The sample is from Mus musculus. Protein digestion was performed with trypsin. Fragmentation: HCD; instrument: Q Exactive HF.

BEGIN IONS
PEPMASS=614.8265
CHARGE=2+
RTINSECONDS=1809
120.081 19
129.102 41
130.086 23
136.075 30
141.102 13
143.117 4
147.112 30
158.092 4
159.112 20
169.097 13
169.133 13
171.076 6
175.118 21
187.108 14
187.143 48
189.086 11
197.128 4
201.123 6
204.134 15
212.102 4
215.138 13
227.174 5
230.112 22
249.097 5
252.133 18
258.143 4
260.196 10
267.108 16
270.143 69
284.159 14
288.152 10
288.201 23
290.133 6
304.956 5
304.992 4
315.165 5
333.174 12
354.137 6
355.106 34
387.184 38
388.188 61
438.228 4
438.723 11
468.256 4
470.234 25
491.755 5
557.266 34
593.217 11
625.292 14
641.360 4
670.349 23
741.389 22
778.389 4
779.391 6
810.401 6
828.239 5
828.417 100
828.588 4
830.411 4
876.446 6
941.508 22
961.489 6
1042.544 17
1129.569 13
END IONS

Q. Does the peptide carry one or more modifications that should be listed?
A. No modification to report.

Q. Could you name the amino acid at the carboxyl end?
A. Residue: lysine (K).

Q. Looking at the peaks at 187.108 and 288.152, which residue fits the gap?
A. The separation is 101.044, consistent with threonine (T) at residue mass 101.048.

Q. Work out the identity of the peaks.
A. 147.112 (y1); 204.134 (y2); 333.174 (y3); 470.234 (y4); 557.266 (y5); 670.349 (y6); 741.389 (y7); 828.417 (y8); 941.508 (y9); 1042.544 (y10); 1129.569 (y11); 187.108 (b2); 288.152 (b3); 129.102 (y1-H2O); 130.086 (y1-NH3); 315.165 (y3-H2O); 810.401 (y8-H2O); 169.097 (b2-H2O); 270.143 (b3-H2O); 159.112 (a2); 171.076 (ST-H2O internal); 187.143 (TI-CO internal); 189.086 (ST internal); 197.128 (TI-H2O internal); 201.123 (IS internal); 215.138 (TI internal); 249.097 (HE-H2O internal); 267.108 (HE internal); 354.137 (SHE internal)

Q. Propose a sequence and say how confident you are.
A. VSTISALSHEGK
Estimated confidence: near certain, 99%

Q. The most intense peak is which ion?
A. m/z 828.417 corresponds to y8, i.e. the last 8 residues (SALSHEGK), charge 1+.

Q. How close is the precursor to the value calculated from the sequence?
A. Taking 614.8302 as the calculated m/z, the error equals -6.1 ppm.

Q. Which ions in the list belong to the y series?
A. y1, y2, y3, y4, y5, y6, y7, y8, y9, y10 and y11.

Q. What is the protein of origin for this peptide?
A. Remodeling and spacing factor 1 (Rsf1, E9PWW9), residues 432 to 443.